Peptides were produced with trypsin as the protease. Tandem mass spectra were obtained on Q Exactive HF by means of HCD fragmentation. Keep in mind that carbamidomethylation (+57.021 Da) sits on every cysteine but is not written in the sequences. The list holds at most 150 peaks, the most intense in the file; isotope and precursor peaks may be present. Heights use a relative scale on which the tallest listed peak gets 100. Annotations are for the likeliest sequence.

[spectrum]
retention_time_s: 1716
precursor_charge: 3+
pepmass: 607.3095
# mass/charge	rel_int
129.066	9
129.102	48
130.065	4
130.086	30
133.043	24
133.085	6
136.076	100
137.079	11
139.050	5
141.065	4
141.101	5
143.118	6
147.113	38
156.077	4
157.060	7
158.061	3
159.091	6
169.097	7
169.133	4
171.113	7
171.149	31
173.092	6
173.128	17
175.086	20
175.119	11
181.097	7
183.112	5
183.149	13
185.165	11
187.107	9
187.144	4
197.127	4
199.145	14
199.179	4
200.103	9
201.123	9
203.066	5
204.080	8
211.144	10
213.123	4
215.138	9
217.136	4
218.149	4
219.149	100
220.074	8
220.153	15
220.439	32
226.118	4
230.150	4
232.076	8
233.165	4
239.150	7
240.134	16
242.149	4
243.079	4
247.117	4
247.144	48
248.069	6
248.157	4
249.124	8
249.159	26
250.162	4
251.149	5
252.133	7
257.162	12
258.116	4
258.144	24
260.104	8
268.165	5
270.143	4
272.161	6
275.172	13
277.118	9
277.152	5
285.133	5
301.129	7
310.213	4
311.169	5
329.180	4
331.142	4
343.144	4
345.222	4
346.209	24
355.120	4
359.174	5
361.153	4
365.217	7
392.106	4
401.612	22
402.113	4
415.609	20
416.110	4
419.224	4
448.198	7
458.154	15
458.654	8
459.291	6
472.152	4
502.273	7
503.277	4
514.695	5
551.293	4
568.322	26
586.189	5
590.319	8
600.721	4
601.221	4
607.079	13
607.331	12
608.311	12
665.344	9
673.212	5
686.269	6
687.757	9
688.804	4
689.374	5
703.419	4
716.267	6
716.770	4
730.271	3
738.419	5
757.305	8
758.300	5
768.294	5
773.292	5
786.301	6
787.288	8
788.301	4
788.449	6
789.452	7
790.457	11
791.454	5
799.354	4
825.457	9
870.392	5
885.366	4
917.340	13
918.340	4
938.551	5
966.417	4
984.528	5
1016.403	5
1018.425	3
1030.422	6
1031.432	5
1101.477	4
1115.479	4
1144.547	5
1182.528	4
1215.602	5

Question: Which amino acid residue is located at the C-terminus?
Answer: Lysine (K)

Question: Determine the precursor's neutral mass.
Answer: A neutral mass of 1818.907 Da follows from (m/z − 1.00728) × 3.

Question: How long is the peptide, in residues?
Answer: It has 16 residues.

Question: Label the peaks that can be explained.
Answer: y1 +K (147.11) | y2 +Q (275.17) | y4 +IA (459.29) | y4++ (230.15) | y6 +LM (703.42) | y7 +S (790.46) | y9 +GH (984.53) | y10 +C (1144.55) | y11 +A (1215.60) | b2 +FV (247.14) | b3 +V (346.21) | y1-H2O (129.10) | y1-NH3 (130.09) | y2-H2O (257.16) | y2-NH3 (258.14) | y3-NH3 (329.18) | a2 (219.15) | int. VCA (331.14) | int. CGH (355.12) | int. VVC (359.17) | int. CAC (392.11) | immonium C(cam) (133.04) | a2 13C (220.15) | y7 13C (791.45)

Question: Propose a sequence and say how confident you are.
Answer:
- FVVVCACGHSLMIAQK (prob. 90%)

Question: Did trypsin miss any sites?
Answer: No.

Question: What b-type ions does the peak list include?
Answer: b2 and b3.

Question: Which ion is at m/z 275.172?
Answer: At m/z 275.172 the ion is y2, which denotes the last 2 residues (QK), charge 1+.

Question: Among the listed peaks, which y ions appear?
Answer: y1, y2, y4, y6, y7, y9, y10 and y11.